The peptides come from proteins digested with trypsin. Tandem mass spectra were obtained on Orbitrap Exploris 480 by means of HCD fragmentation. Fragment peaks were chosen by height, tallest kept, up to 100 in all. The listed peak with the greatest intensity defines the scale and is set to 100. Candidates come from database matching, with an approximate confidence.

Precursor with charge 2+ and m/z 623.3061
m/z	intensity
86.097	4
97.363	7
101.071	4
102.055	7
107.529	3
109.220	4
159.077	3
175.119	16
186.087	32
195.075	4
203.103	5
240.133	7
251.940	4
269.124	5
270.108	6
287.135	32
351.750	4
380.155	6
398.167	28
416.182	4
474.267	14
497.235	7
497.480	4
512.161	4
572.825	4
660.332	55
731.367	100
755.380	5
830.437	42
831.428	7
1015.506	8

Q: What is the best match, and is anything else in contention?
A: ETGQVAGEAVER (99%)

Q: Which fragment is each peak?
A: {"imm(Q)": 101.071, "a1": 102.055, "int(TG)": 159.077, "y1": 175.119, "int(GQ)": 186.087, "a2": 203.103, "b3-H2O": 270.108, "y2-NH3": 287.135, "b4-H2O": 398.167, "b4": 416.182, "y4": 474.267, "b5-H2O": 497.235, "y6": 660.332, "y7": 731.367, "y8": 830.437}